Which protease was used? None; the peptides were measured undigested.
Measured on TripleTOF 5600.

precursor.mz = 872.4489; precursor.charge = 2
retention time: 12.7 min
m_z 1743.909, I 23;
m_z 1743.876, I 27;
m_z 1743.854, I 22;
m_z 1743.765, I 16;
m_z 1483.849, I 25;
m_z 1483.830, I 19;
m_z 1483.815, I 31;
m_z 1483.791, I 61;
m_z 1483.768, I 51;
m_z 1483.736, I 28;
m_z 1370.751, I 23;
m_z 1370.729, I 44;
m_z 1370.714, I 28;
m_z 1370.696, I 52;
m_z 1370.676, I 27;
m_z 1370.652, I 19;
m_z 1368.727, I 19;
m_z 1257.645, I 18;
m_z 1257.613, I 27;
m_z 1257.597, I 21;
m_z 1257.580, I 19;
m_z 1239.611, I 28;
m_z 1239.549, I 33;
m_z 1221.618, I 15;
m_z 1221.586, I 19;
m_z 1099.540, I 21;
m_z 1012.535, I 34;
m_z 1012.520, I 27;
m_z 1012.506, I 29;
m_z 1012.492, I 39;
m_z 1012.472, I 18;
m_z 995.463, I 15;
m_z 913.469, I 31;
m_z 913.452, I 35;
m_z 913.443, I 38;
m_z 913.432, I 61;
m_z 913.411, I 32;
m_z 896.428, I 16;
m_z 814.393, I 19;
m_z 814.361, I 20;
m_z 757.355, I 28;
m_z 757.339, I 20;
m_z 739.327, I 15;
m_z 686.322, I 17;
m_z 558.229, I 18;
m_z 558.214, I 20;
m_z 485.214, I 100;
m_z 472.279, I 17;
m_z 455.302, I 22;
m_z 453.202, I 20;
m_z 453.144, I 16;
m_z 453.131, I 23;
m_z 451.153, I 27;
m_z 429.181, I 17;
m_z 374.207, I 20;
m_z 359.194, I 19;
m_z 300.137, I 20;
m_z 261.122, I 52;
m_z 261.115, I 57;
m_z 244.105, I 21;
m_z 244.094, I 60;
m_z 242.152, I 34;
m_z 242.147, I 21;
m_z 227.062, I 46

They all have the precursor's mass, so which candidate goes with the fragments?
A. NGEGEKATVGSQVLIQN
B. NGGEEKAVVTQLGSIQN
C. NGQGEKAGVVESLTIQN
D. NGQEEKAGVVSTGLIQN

Candidate D. b and y ions that find a matching peak: 6 for A, 5 for B, 4 for C and 13 for D.

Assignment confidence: very high
Matched peaks:
b9	913.432
y2-NH3	244.094
b14	1370.696
y2	261.122
b15	1483.768
b10	1012.506
b13-H2O	1239.611
b7	757.355
b13	1257.613
b11	1099.540
b5	558.214
b8	814.361
y3	374.207
STGL internal	359.194
b4	429.181
b6	686.322
b9-NH3	896.428
b7-H2O	739.327
b10-NH3	995.463